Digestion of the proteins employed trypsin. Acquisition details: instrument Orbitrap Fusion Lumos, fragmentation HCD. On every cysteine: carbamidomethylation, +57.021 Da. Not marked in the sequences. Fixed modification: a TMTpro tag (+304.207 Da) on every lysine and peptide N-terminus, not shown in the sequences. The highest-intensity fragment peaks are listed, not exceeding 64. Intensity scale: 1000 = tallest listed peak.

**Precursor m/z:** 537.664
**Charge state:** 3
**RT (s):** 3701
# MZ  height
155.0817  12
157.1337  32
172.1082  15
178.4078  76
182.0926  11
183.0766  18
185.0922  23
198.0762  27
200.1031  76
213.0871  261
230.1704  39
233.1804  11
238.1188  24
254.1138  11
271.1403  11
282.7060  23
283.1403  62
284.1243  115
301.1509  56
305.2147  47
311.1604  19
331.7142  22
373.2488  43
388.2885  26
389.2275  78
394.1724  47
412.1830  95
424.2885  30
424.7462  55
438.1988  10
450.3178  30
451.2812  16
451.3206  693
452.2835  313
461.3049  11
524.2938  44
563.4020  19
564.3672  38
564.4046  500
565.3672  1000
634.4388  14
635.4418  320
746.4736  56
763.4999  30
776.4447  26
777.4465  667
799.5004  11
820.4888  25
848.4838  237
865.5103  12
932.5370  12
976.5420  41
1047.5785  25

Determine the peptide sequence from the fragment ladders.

Precursor (3+) at m/z 537.664: neutral mass 1609.970 Da.

y fragments, read from the C-terminus, starting with one water and one proton (19.018):
y1 451.3206: +432.3028 = K(+304.21)
y2 564.4046: +113.0840 = L/I
y3 635.4418: +71.0372 = A
y4 763.4999: +128.0581 = Q
Intact peptide (MH+) less the final y ion: 847.48 = an unassigned stretch

b ions read from the N-terminal end; the starting point is a proton (1.007):
b1 452.2835: +451.2762 = F with the terminal +304.21
b2 565.3672: +113.0837 = L/I
b4 777.4465: +212.0793 = a gap that may be D + P (this step gives no order)
b5 848.4838: +71.0373 = A
b6 976.5420: +128.0582 = Q
b7 1047.5785: +71.0365 = A
End of the b ladder to MH+ - H2O: 545.39 = a gap that may be K(+304.21) + L/I (this step gives no order)

Putting the steps together: FL[212.0793]AQALK. This is not a full sequence. L = Leu or Ile.

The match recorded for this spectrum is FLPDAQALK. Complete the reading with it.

212.0793: PD, 212.080 by calculation
Total: 1609.969 Da calculated, 1609.970 Da from the precursor.

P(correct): 0.99
Peak identities: 451.32 = y1 | 564.40 = y2 | 282.71 = y2++ | 635.44 = y3 | 763.50 = y4 | 452.28 = b1 | 565.37 = b2 | 777.45 = b4 | 848.48 = b5 | 976.54 = b6 | 1047.58 = b7 | 746.47 = y4-NH3 | 932.54 = y6-NH3 | 424.29 = a1 | 820.49 = a5 | 172.11 = AQ-CO internal | 185.09 = PD-CO internal | 200.10 = AQ internal | 213.09 = PD internal | 271.14 = AQA internal | 284.12 = PDA internal | 412.18 = PDAQ internal | 305.21 = cleaved tag